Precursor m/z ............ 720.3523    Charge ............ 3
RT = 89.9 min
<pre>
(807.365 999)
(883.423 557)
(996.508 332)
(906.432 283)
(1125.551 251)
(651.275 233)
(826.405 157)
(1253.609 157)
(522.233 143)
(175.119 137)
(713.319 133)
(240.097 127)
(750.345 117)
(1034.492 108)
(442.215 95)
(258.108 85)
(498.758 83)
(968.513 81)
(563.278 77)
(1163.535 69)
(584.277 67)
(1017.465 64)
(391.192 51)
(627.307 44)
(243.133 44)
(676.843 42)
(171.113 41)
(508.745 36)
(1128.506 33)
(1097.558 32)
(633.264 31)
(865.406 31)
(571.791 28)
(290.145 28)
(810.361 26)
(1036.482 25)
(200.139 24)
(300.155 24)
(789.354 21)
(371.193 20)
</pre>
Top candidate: RPNTDELGLEQVGVEMTDR, probability 99%
PTMs: none | Chemical formula: C88H147N27O34S | Error: +1.2 ppm | Cleavages seen: 14 of 18 | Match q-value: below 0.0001 | Species: Bacillus atrophaeus | Observed mass: 2158.035 Da | Stretches of unproven order: R1-D5
Marked peaks:
171.113 int(LG)
175.119 y1
240.097 int(EQ-H2O)
243.133 int(EL)
258.108 int(EQ)
290.145 y2
300.155 int(ELG)
371.193 int(LEQ)
391.192 y3
442.215 b8++
498.758 b9++
508.745 y9-H2O++
522.233 y4
563.278 b10++
584.277 b5
627.307 b11++
633.264 y5-H2O
651.275 y5
676.843 b12++
713.319 b6
750.345 y6
789.354 y7-H2O
807.365 y7
826.405 b7
865.406 b8-H2O
883.423 b8
906.432 y8
968.513 a9
996.508 b9
1017.465 y9-NH3
1034.492 y9
1097.558 a10
1125.551 b10
1163.535 y10
1253.609 b11

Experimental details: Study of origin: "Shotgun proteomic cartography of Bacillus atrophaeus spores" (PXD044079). The sample under study is from Bacillus atrophaeus ATCC 9372. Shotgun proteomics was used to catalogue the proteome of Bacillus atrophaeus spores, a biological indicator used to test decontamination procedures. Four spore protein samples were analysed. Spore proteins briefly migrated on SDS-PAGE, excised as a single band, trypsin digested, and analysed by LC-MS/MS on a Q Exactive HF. The sample: strain: ATCC 9372; material: spores; extract: SDS-PAGE single band, trypsin digest. Proteins were digested with trypsin. The mass spectrometer used for acquisition was Q Exactive HF.